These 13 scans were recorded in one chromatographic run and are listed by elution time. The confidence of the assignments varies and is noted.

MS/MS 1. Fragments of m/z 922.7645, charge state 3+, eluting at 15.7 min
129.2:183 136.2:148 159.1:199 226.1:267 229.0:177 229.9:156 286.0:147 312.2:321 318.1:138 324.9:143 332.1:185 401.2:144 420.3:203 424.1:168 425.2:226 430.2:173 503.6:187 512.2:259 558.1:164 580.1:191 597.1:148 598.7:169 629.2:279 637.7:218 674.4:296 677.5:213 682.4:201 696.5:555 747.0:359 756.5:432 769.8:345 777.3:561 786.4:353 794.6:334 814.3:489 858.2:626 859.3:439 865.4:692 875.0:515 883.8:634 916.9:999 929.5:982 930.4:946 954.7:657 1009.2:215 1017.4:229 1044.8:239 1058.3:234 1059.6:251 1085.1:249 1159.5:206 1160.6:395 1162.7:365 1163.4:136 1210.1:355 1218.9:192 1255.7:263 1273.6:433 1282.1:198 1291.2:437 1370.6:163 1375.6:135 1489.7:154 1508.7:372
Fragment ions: 929.5: y9, 1058.3: y10, 1159.5: y11, 1273.6: y12, 756.5: y14++, 814.3: y15++, 954.7: y18++, 1218.9: y23++, 858.2: b9, 696.5: b14++, 747.0: b15++, 629.2: y6-NH3, 1255.7: y12-H2O, 226.1: b3-NH3, 312.2: b4-H2O, 425.2: b5-H2O, 859.3: b9 13C
Proposed sequence: GQGSLGDKDPLADHTNTEPEGATGNQR with an M+1 precursor
ID confidence: 85%
Other possibilities: none close
Formula: C111H177N37O46
Share of listed intensity explained: 34%
Neutral mass: 2765.272 Da (M+1 peak)

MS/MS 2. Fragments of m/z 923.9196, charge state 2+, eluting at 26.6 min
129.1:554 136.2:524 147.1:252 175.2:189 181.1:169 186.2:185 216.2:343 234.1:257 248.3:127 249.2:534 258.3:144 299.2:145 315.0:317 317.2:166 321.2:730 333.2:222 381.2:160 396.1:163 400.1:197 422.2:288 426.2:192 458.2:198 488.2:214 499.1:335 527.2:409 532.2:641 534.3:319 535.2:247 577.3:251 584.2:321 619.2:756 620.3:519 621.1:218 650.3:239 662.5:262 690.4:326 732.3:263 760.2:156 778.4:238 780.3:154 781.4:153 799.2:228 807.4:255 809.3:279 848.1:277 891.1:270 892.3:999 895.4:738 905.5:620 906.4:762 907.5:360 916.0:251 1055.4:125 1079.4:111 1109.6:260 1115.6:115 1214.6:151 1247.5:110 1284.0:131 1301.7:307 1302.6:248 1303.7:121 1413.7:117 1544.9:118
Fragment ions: 147.1: y1, 234.1: y2, 321.2: y3, 532.2: y5, 619.2: y6, 732.3: y7, 895.4: y8, 1214.6: y11, 1301.7: y12, 216.2: b2, 129.1: y1-H2O, 400.1: b4-NH3, 527.2: b6-H2O, 136.2: Imm-Y, 1302.6: y12 13C
Proposed sequence: SQSNGASTMSYISPNSSK with an M+1 precursor
ID confidence: 95%
Other possibilities: none close
Formula: C74H120N22O31S
Share of listed intensity explained: 33%
Protein match: Poly(A)-specific ribonuclease PARN (parn, Q90ZA1)
Protein's organism: Xenopus laevis
Neutral mass: 1845.825 Da (M+1 peak)

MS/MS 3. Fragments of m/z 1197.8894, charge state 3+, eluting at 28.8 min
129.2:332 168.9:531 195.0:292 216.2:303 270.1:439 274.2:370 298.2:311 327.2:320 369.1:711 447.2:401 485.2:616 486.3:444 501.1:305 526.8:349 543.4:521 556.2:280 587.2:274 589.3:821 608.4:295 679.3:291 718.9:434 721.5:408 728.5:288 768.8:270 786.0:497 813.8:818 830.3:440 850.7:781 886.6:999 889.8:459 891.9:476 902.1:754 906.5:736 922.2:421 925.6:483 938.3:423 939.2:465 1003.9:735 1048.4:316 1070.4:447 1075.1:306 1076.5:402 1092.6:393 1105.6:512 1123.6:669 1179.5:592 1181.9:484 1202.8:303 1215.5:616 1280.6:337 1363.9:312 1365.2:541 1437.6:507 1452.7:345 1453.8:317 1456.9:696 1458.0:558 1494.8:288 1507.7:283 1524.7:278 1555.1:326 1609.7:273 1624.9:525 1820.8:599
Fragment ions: 447.2: y4, 589.3: y6, 906.5: y9, 1452.7: y14, 1624.9: y16, 1820.8: y18, 1075.1: y21++, 1456.9: y28++, 216.2: b2, 485.2: b5, 679.3: b7, 786.0: b15++, 850.7: b16++, 1070.4: b21++, 1437.6: b28++, 1453.8: y14 13C
Proposed sequence: KSPGDPPPPPNETQQEAPVTASNETDSTEAANGTR with an M+1 precursor
ID confidence: 85%
Other possibilities: none close
Formula: C147H232N44O61
Share of listed intensity explained: 28%
Neutral mass: 3590.646 Da (M+1 peak)

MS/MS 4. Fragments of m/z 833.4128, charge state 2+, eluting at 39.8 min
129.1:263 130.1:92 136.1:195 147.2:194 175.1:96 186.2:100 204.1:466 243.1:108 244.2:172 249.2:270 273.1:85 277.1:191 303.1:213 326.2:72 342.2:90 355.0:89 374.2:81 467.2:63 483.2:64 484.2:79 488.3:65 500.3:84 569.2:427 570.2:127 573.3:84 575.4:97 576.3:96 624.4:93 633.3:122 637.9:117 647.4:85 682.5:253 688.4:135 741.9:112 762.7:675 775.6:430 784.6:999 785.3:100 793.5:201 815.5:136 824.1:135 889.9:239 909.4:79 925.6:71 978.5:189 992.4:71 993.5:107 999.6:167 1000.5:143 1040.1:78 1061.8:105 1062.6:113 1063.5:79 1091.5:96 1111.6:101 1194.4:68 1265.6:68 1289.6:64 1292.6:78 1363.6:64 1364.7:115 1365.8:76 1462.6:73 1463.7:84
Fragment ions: 147.2: y1, 204.1: y2, 303.1: y3, 374.2: y4, 488.3: y5, 575.4: y6, 688.4: y7, 999.6: y10, 500.3: b4, 978.5: b8, 1091.5: b9, 1292.6: b11, 1363.6: b12, 682.5: b12++, 1462.6: b13, 129.1: y1-H2O, 186.2: y2-H2O, 483.2: b4-NH3, 569.2: b5-H3PO4, 993.5: b9-H3PO4, 1265.6: b12-H3PO4, 633.3: b12-H3PO4++, 1364.7: b13-H3PO4, 784.6: p-H3PO4++, 570.2: b5-H3PO4 13C, 1365.8: b13-H3PO4 13C
Proposed sequence: LRETS(+79.97)PVDISNAVGK
ID confidence: 90%
Other possibilities: LRET(+79.97)SPVDISNAVGK, probability 5%
The site of the modification is ambiguous.
Formula: C67H117N20O27P
Share of listed intensity explained: 48%
Protein match: Ubiquitin-associated protein 2 isoform X1 (ubap2.S, A0A8J0U316)
Protein's organism: Xenopus laevis
Neutral mass: 1664.811 Da

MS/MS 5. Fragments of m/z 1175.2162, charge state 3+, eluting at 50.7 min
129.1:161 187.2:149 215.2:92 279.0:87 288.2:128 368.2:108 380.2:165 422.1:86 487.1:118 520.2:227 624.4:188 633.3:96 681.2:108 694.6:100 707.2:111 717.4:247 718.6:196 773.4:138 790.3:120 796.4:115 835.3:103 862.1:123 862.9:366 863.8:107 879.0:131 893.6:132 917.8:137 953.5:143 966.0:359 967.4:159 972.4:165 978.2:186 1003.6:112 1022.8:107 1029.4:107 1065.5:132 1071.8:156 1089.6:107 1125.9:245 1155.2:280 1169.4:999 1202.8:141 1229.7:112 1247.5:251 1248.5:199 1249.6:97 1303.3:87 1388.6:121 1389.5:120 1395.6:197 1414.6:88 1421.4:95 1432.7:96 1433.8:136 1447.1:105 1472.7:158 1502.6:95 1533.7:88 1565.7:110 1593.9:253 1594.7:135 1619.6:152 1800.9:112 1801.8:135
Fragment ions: 520.2: y6, 633.3: y7, 835.3: y9, 972.4: y10, 1247.5: y13, 624.4: y13++, 966.0: y20++, 215.2: b2, 1089.6: b21++, 1395.6: b27++, 1502.6: b29++, 187.2: a2, 717.4: y15++ or y8-NH3, 1594.7: b32-NH3++ or b32-H2O++, 1169.4: p-H2O+++, 1248.5: y13 13C
Proposed sequence: TLLEGEESRMSGECAPN(+0.98)VSVSVSTSHTTISGGGSR
ID confidence: 40%
Other possibilities: none close
Neutral mass: 3522.627 Da

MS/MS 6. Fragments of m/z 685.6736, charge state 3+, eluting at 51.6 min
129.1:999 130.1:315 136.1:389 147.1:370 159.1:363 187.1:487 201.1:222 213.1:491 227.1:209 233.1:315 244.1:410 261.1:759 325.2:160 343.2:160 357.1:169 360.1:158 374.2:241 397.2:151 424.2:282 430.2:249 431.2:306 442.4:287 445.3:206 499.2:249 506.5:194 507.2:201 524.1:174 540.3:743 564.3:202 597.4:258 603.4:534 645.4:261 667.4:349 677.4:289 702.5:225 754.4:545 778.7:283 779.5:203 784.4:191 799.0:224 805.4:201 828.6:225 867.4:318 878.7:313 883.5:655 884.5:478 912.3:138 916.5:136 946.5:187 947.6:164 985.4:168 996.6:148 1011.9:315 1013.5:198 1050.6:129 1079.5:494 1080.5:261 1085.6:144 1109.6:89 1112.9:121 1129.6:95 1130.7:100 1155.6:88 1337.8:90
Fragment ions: 147.1: y1, 261.1: y2, 424.2: y3, 667.4: y6, 754.4: y7, 867.4: y8, 1079.5: y10, 540.3: y10++, 244.1: b3, 343.2: b4, 430.2: b5, 325.2: b4-H2O, 499.2: b6-H2O, 129.1: a2 or y1-H2O, 136.1: Imm-Y, 1080.5: y10 13C
Proposed sequence: GVSVSSSNTGVPDISGSVYNK with an M+1 precursor
ID confidence: 99%
Other possibilities: none close
Formula: C86H140N24O34
Share of listed intensity explained: 37%
Protein match: UBA domain-containing protein (XELAEV_18000138mg, A0A974BQT3)
Protein's organism: Xenopus laevis
Neutral mass: 2053.999 Da (M+1 peak)

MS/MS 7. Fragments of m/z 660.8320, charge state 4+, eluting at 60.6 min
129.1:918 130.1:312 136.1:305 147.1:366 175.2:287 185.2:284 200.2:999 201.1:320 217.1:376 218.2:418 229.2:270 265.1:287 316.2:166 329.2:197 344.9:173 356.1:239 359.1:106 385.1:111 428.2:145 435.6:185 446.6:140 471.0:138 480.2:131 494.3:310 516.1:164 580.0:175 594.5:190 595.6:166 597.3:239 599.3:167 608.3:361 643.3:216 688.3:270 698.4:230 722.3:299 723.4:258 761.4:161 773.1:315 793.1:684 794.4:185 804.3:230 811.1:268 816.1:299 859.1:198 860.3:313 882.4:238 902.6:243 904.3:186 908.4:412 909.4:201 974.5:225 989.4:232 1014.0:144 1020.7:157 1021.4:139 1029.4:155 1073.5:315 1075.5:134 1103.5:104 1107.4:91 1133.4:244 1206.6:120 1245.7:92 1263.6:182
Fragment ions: 147.1: y1, 218.2: y2, 494.3: y4, 608.3: y5, 722.3: y6, 908.4: y8, 1021.4: y9, 1263.6: y11, 1014.0: y17++, 1206.6: y21++, 356.1: b3, 688.3: b12++, 1073.5: b19++, 129.1: y1-H2O, 329.2: y3-H2O, 200.2: a2 or y2-H2O, 136.1: Imm-Y, 909.4: y8 13C
Proposed sequence: NLQGAKEDYEKVLELDANNFEAK with an M+2 precursor
ID confidence: 98%
Other possibilities: none close
Formula: C115H180N30O41
Share of listed intensity explained: 38%
Protein match: RNA polymerase II-associated protein 3 (rpap3, Q6NU95)
Protein's organism: Xenopus laevis
Neutral mass: 2639.299 Da (M+2 peak)

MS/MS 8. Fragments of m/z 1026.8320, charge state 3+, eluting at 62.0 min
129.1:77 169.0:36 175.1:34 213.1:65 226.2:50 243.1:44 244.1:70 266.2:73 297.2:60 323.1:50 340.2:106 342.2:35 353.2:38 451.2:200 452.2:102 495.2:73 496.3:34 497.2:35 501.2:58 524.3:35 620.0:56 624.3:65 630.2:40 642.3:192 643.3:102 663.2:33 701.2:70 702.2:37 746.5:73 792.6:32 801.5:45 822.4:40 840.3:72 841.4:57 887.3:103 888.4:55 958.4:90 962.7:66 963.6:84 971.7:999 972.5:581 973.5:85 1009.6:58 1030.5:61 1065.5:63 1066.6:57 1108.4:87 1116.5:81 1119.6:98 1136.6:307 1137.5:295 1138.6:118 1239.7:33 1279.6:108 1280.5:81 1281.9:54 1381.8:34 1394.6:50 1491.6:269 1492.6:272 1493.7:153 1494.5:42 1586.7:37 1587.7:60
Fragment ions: 175.1: y1, 501.2: y3, 630.2: y4, 701.2: y5, 887.3: y6, 958.4: y7, 1116.5: y9, 1279.6: y10, 1394.6: y11, 1491.6: y12, 746.5: y12++, 971.7: y17++, 1119.6: y21++, 129.1: b2++, 642.3: b6, 840.3: b8, 1065.5: b11, 1136.6: b12, 1586.7: b17, 297.2: b3-NH3, 624.3: b6-H2O, 822.4: b8-H2O, 643.3: b6 13C, 702.2: y5 13C, 888.4: y6 13C, 1280.5: y10 13C, 1492.6: y12 13C
Proposed sequence: KQGQTVPTPGAAPPAGQPDYSAAWAEYYR with an M+1 precursor
ID confidence: 99%
Other possibilities: none close
Formula: C139H201N37O43
Share of listed intensity explained: 53%
Neutral mass: 3077.474 Da (M+1 peak)

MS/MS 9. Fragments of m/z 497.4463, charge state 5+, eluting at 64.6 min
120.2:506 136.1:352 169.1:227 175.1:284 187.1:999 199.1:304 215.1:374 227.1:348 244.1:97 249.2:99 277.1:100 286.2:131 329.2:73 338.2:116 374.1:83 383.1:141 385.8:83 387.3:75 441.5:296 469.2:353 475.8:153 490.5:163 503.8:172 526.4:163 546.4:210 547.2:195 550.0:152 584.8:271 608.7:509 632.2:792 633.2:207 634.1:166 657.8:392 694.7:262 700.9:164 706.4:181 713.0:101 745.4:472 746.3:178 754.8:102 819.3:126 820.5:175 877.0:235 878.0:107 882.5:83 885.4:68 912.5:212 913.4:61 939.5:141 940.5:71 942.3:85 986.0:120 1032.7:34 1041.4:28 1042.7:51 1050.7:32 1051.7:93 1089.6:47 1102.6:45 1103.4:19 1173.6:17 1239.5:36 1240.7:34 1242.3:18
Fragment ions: 175.1: y1, 338.2: y2, 469.2: y3, 632.2: y4, 745.4: y5, 882.5: y6, 939.5: y7, 1102.6: y8, 1239.5: y9, 754.8: y11++, 503.8: y11+++, 819.3: y12++, 877.0: y13++, 912.5: y14++, 608.7: y14+++, 986.0: y15++, 657.8: y15+++, 1050.7: y16++, 700.9: y16+++, 215.1: b2, 286.2: b3, 383.1: b4, 1041.4: y16-H2O++, 187.1: a2, 120.2: Imm-F, 136.1: Imm-Y, 633.2: y4 13C, 746.3: y5 13C, 940.5: y7 13C, 1103.4: y8 13C, 1240.7: y9 13C
Proposed sequence: TLAPEFADELRHYGHIYMYR with an M+1 precursor
ID confidence: 99%
Other possibilities: none close
Formula: C114H164N30O31S
Share of listed intensity explained: 62%
Neutral mass: 2482.195 Da (M+1 peak)

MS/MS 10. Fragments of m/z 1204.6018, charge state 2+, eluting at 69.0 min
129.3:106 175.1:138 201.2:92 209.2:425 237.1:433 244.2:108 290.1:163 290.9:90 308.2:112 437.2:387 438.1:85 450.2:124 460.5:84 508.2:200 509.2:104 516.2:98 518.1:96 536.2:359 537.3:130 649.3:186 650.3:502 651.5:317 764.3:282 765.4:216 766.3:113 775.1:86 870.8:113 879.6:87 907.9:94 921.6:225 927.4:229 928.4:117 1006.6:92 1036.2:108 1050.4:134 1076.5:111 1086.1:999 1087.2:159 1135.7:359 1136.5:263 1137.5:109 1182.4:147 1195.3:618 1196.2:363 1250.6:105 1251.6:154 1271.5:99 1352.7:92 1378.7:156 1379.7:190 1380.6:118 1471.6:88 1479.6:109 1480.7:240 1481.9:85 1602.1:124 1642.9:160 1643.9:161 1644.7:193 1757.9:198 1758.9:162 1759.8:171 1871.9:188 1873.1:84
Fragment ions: 175.1: y1, 450.2: y3, 650.3: y5, 765.4: y6, 1006.6: y8, 1250.6: y10, 1378.7: y11, 1479.6: y12, 1642.9: y13, 1757.9: y14, 879.6: y14++, 237.1: b2, 308.2: b3, 437.2: b4, 536.2: b5, 649.3: b6, 764.3: b7, 927.4: b8, 1271.5: b11, 1076.5: y18-H2O++, 290.1: b3-H2O, 209.2: a2, 508.2: a5, 438.1: b4 13C, 537.3: b5 13C, 766.3: y6 13C, 928.4: b8 13C, 1643.9: y13 13C, 1758.9: y14 13C
Proposed sequence: HVAEVLDYTKDEQLDSLFQR with an M+2 precursor
ID confidence: 60%
Other possibilities: HVAEVLDYTKDEQ(+0.98)LDSLFQR with an M+1 precursor, probability 35%
The 1 Da shift has two readings: isotope or deamidation.
Protein match: Eukaryotic translation initiation factor 2 subunit 1 (eif2s1, Q7ZTK4)
Protein's organism: Xenopus laevis
Neutral mass: 2407.189 Da (M+2 peak)

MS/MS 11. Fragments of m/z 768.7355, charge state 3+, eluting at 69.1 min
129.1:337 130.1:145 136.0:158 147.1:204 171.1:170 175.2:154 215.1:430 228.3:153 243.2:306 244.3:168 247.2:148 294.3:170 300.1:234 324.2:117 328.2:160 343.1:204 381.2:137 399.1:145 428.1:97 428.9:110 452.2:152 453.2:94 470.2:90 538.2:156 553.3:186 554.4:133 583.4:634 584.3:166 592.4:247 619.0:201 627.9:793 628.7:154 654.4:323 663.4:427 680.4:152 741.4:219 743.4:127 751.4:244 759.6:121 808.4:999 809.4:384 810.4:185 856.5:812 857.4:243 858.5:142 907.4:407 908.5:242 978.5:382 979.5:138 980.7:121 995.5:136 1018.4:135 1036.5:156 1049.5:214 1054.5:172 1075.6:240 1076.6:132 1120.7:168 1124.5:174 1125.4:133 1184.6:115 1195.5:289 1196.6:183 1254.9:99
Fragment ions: 147.1: y1, 381.2: y3, 452.2: y4, 680.4: y6, 751.4: y7, 808.4: y8, 907.4: y9, 978.5: y10, 1049.5: y11, 1120.7: y12, 343.1: b3, 553.3: b5, 654.4: b6, 741.4: b7, 856.5: b8, 428.9: b8++, 1054.5: b10, 592.4: b11++, 627.9: b12++, 663.4: b13++, 1036.5: b10-H2O, 583.4: b11-H2O++, 619.0: b12-H2O++, 129.1: a1 or y1-H2O, 809.4: y8 13C, 857.4: b8 13C, 908.5: y9 13C, 979.5: y10 13C
Proposed sequence: RVSPLTSDPTEAAAVGAVEASFK with an M+1 precursor
ID confidence: 99%
Other possibilities: none close
Formula: C100H163N27O35
Share of listed intensity explained: 60%
Protein match: Pyruvate kinase (pkm.L, A0A8J1MGQ5)
Protein's organism: Xenopus laevis
Neutral mass: 2303.185 Da (M+1 peak)

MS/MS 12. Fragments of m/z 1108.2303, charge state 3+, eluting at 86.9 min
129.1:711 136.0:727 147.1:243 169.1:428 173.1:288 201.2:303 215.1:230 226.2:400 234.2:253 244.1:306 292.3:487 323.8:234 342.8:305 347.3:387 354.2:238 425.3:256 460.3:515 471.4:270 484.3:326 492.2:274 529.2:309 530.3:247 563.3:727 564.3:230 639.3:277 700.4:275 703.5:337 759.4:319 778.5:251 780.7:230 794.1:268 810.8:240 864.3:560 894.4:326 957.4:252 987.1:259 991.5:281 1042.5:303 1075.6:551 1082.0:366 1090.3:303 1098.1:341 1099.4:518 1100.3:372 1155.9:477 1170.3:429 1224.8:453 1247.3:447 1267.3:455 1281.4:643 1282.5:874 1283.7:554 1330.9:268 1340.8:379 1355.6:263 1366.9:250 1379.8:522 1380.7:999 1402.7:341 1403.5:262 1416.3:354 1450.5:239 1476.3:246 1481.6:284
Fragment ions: 147.1: y1, 234.2: y2, 347.3: y3, 460.3: y4, 323.8: y5++, 703.5: y6, 1075.6: y10, 1379.8: y25++, 201.2: b2, 492.2: b4, 563.3: b5, 759.4: b7, 957.4: b9, 129.1: y1-H2O, 173.1: a2, 136.0: Imm-Y, 564.3: b5 13C
Proposed sequence: VTYKAPVPTGEVYFSESFDKGSLDGWILSK with an M+2 precursor
ID confidence: 90%
Other possibilities: none close
Formula: C155H230N34O47
Share of listed intensity explained: 29%
Protein match: Calnexin (canx.S, Q7ZXJ1)
Protein's organism: Xenopus laevis
Neutral mass: 3321.669 Da (M+2 peak)

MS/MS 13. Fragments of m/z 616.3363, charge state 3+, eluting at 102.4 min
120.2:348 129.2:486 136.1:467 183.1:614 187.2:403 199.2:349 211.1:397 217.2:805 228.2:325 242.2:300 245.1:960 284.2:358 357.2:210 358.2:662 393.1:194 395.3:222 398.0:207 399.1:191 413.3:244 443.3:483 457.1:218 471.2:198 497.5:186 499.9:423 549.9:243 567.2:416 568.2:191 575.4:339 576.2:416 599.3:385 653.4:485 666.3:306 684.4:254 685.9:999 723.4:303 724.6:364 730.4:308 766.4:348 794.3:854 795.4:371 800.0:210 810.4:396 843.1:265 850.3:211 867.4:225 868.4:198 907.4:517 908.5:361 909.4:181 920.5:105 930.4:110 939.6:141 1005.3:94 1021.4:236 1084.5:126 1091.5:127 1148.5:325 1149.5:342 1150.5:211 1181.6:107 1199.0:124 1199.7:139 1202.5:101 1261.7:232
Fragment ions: 284.2: y2, 413.3: y3, 576.2: y4, 723.4: y5, 794.3: y6, 907.4: y7, 1091.5: y9, 1148.5: y10, 1261.7: y11, 810.4: y14++, 867.4: y15++, 228.2: b2, 939.6: b9, 850.3: b15++, 395.3: y3-H2O, 120.2: Imm-F, 136.1: Imm-Y, 795.4: y6 13C, 908.5: y7 13C
Proposed sequence: LNPFILGALIAM(+15.99)YEHK with an M+1 precursor
ID confidence: 99%
Other possibilities: none close
Formula: C87H136N20O22S
Share of listed intensity explained: 31%
Neutral mass: 1845.987 Da (M+1 peak)

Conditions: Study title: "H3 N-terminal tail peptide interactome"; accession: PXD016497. Biological source: Xenopus laevis. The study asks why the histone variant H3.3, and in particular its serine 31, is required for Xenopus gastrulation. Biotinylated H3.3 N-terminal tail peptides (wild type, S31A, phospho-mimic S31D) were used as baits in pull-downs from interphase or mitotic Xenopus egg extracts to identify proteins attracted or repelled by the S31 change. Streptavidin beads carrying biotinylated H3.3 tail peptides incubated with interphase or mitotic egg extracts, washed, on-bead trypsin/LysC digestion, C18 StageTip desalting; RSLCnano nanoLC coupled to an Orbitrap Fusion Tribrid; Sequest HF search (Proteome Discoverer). The sample: material: egg extract; extract: biotinylated H3.3 N-terminal tail peptide pull-down, streptavidin beads. The proteins were cleaved with trypsin. Fragmented using HCD. Low-resolution MS/MS; allow 0.5 m/z on fragment masses.